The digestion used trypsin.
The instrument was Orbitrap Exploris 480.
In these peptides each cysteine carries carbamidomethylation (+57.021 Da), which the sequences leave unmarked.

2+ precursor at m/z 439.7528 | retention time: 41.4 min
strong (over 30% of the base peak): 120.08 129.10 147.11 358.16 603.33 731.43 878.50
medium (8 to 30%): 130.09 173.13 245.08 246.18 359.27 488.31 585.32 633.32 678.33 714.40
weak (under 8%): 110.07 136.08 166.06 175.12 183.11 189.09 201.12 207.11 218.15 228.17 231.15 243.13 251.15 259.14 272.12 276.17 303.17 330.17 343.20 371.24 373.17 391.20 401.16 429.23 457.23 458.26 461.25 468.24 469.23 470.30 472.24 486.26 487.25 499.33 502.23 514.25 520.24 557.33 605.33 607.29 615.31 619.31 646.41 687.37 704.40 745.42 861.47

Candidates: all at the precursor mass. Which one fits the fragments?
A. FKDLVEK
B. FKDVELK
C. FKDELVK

C. Counting the matched b and y ions gives 6 for A, 7 for B and 10 for C.

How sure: 99%
Ion assignments: 147.11 is y1 | 246.18 is y2 | 359.27 is y3 | 488.31 is y4 | 603.33 is y5 | 731.43 is y6 | 276.17 is b2 | 391.20 is b3 | 520.24 is b4 | 633.32 is b5 | 129.10 is y1-H2O | 130.09 is y1-NH3 | 228.17 is y2-H2O | 470.30 is y4-H2O | 585.32 is y5-H2O | 714.40 is y6-NH3 | 259.14 is b2-NH3 | 502.23 is b4-H2O | 615.31 is b5-H2O | 605.33 is a5 | 878.50 is parent | 243.13 is int EL | 245.08 is int DE | 358.16 is int DEL | 373.17 is int KDE | 457.23 is int DELV | 486.26 is int KDEL | 120.08 is immonium F